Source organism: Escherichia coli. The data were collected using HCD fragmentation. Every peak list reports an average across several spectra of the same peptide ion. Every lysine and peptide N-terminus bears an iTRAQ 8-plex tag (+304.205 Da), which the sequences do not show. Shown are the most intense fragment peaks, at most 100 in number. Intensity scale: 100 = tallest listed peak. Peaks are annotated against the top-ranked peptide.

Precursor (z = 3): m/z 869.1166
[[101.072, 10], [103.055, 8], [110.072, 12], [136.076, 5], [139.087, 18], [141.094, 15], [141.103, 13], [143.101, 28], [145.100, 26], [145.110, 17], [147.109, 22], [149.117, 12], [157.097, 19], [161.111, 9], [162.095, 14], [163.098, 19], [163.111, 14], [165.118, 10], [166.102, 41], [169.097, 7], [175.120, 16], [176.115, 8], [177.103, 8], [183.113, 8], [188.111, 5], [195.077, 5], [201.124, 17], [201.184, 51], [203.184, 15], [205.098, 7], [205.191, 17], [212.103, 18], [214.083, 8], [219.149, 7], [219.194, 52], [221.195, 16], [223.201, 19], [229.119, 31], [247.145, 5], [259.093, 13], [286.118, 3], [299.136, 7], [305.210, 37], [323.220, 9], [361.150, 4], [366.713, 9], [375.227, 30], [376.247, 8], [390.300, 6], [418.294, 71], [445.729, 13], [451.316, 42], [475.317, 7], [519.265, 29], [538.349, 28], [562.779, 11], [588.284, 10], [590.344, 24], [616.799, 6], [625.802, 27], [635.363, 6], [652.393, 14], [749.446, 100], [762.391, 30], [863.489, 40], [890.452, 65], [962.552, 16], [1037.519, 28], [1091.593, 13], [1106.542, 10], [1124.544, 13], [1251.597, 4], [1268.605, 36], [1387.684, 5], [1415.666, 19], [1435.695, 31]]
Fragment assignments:
- 451.316: y(1) +K
- 538.349: y(2) +S
- 652.393: y(3) +N
- 749.446: y(4) +P
- 375.227: y(4) 2+
- 863.489: y(5) +N
- 962.552: y(6) +V
- 1091.593: y(7) +E
- 418.294: b(1) +I
- 475.317: b(2) +G
- 590.344: b(3) +D
- 762.391: b(5) +GD
- 890.452: b(6) +Q
- 1037.519: b(7) +F
- 1124.544: b(8) +S
- 1268.605: b(10) +SG
- 1415.666: b(11) +F
- 635.363: y(3)-NH3
- 366.713: y(4)-NH3 2+
- 1106.542: b(8)-H2O
- 390.300: a(1)
- 1387.684: a(11)
- 177.103: GF-CO internal
- 201.124: VE-CO internal
- 205.098: GF internal
- 212.103: NP internal
- 219.149: FV-CO internal
- 229.119: VE internal
- 247.145: FV internal
- 299.136: PNS internal
- 101.072: imm(Q)
- 305.210: intact tag
Call: IGDGDQFSSGFVEVNPNSK
Reliability: 99%
Chemical formula: C100[13C]14H177N29[15N]2O38
Share of listed intensity explained: 52%
Backbone bonds with an ion: 16 of 18